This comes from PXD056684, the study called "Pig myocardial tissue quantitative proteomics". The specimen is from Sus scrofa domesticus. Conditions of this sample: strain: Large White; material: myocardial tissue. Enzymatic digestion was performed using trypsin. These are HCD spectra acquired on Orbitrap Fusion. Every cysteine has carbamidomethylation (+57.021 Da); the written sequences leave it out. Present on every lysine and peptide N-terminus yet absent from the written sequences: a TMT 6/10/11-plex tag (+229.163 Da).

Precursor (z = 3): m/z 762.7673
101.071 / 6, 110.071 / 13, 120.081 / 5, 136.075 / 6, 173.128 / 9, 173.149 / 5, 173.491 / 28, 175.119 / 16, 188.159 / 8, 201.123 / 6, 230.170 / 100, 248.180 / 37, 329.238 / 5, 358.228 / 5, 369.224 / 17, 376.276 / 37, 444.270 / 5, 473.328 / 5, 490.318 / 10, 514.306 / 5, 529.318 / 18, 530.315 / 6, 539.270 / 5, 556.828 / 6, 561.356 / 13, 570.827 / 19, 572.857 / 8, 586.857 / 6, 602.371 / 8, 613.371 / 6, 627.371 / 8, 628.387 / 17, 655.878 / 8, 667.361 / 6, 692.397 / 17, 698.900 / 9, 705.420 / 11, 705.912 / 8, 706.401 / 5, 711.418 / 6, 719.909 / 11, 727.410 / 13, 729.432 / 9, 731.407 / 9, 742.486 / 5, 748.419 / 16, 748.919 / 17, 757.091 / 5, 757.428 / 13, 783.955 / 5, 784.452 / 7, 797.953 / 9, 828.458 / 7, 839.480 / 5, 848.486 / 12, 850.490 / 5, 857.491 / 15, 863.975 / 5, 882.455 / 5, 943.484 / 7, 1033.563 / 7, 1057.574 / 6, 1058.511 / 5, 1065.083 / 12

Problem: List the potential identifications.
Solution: FYKENLGQGVMANK (99%)

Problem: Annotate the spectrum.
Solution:
- y1, 376.276
- y2, 490.318
- y3, 561.356
- y4, 692.397
- y6, 848.486
- y8, 1033.563
- b5²⁺, 570.827
- b6²⁺, 627.371
- b7²⁺, 655.878
- b8²⁺, 719.909
- b9²⁺, 748.419
- b10²⁺, 797.953
- p-NH3³⁺, 757.091
- immonium Q, 101.071
- immonium F, 120.081
- immonium Y, 136.075
- cleaved tag, 230.170
- b9²⁺+i, 748.919
- p-NH3³⁺+i, 757.428

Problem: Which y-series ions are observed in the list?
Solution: y1, y2, y3, y4, y6 and y8.

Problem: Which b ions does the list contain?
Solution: b5, b6, b7, b8, b9 and b10.